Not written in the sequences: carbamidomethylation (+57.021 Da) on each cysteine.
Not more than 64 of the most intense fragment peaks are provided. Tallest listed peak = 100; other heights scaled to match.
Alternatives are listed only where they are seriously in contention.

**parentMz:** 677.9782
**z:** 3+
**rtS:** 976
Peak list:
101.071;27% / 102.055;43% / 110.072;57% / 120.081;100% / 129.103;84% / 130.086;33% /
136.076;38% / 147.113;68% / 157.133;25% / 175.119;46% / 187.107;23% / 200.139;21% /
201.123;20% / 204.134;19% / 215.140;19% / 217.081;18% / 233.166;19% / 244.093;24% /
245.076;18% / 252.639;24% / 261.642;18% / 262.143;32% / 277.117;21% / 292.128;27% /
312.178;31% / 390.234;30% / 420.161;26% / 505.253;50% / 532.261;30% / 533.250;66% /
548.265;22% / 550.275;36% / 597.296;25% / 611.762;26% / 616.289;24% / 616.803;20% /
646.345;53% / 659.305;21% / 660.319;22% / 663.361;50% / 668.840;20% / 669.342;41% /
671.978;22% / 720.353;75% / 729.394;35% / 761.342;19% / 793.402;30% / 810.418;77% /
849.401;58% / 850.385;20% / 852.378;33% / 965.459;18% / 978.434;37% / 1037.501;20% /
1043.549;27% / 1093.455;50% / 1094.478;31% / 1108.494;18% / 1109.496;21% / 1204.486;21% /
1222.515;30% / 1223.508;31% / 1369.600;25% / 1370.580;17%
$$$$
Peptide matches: {"QGHNILFEDEESQDKDK": "high"}
Chemical formula: C85H130N24O34; Calculated monoisotopic mass: 2030.9181 Da; Mass error: -2.6 ppm; Matched intensity: 63%; Cleavages seen: 11 of 16; Protein match: FixS-related protein (VC_1436, Q9KS25); Protein's organism: Vibrio cholerae
Fragment annotation: 101.071 [a1], 102.055 [Imm-E], 110.072 [Imm-H], 120.081 [Imm-F], 129.103 [y1-H2O], 130.086 [y1-NH3], 147.113 [y1], 187.107 [y3-NH3 2+], 217.081 [internal ES], 244.093 [internal QD], 245.076 [internal ED], 262.143 [y2], 277.117 [internal FE], 390.234 [y3], 420.161 [b4-NH3], 505.253 [y4], 532.261 [b5-H2O], 533.250 [b5-NH3], 550.275 [b5], 611.762 [y10 2+], 616.289 [y5-NH3], 663.361 [b6], 671.978 [precursor-H2O 3+], 720.353 [y6], 793.402 [b7-NH3], 810.418 [b7], 849.401 [y7], 978.434 [y8], 1093.455 [y9], 1204.486 [y10-H2O], 1222.515 [y10], 1223.508 [y10 13C], 1369.600 [y11]

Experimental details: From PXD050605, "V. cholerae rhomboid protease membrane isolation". Source organism: Vibrio cholerae O1 biovar El Tor str. N16961. Experimental condition: strain: N16961; material: membrane fraction; fraction: gel band 10. The protease used was trypsin. MS/MS acquired on Orbitrap Fusion Lumos.